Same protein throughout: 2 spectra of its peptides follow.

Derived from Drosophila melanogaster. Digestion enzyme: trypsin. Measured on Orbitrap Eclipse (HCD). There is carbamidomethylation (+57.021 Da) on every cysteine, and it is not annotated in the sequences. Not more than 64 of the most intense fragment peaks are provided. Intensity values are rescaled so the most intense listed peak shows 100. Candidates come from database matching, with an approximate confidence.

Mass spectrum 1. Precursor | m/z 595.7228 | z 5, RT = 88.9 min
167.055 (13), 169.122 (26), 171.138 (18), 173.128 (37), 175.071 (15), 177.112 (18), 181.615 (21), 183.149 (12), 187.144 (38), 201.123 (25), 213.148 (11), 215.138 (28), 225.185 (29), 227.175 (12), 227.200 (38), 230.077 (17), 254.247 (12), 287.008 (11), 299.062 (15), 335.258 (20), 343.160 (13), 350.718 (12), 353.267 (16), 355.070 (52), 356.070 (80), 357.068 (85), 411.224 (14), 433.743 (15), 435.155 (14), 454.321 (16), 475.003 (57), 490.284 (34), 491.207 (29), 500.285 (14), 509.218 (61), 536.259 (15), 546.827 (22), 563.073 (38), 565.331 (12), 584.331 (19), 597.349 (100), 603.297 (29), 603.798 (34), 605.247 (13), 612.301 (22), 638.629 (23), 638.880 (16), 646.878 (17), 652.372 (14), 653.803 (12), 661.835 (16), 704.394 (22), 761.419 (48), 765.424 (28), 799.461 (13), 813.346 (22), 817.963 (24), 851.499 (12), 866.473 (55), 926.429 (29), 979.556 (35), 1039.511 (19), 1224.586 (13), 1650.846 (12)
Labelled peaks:
765.42	y7
866.47	y8 +T
433.74	y8 2+
979.56	y9 +L
490.28	y9 2+
546.83	y10 2+ +L
597.35	y11 2+ +T
646.88	y12 2+ +V
704.39	y13 2+ +D
761.42	y14 2+ +N
817.96	y15 2+ +I
435.16	b4
813.35	b7 +SKY
926.43	b8 +L
1039.51	b9 +L
1224.59	b11-NH3
612.30	b11-H2O 2+
661.84	b12-H2O 2+
175.07	a2
343.16	internal-IND
Matches:
1) DSMTSKYLLTTVINDVTLLTGKMSSKK	0.99

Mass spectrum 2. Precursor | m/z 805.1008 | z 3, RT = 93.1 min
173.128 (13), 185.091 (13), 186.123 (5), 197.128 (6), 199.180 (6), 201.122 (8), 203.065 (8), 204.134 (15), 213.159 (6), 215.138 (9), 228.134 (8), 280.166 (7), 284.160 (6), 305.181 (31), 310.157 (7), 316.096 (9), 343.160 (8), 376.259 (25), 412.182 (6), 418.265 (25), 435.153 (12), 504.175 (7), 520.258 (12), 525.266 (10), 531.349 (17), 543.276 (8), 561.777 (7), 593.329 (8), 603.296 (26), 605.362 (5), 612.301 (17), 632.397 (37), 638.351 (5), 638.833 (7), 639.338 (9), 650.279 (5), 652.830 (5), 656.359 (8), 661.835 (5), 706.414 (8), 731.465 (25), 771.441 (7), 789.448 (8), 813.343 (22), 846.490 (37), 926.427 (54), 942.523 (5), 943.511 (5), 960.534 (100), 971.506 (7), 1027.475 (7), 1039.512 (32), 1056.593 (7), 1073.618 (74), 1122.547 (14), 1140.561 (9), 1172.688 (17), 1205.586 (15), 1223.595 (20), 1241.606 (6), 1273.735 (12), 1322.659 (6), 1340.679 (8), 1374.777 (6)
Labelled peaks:
204.13	y2 +GK
305.18	y3 +T
418.27	y4 +L
531.35	y5 +L
632.40	y6 +T
731.47	y7 +V
846.49	y8 +D
960.53	y9 +N
1073.62	y10 +I
1172.69	y11 +V
1273.74	y12 +T
1374.78	y13 +T
203.07	b2 +DS
435.15	b4 +MT
650.28	b6 +SK
813.34	b7 +Y
926.43	b8 +L
1039.51	b9 +L
520.26	b9 2+
1140.56	b10 +T
1241.61	b11 +T
1340.68	b12 +V
186.12	y2-H2O
201.12	y4-NH3 2+
942.52	y9-H2O
943.51	y9-NH3
1056.59	y10-NH3
316.10	b3-H2O
504.18	b5-H2O
1122.55	b10-H2O
561.78	b10-H2O 2+
1223.60	b11-H2O
612.30	b11-H2O 2+
1322.66	b12-H2O
661.84	b12-H2O 2+
197.13	internal-LT-H2O
213.16	internal-VI
215.14	internal-LT
228.13	internal-IN
343.16	internal-IND
Matches:
1) DSMTSKYLLTTVINDVTLLTGK	0.99

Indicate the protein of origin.
Nuclear pore complex protein Nup205 (Nup205, Q8IQV9).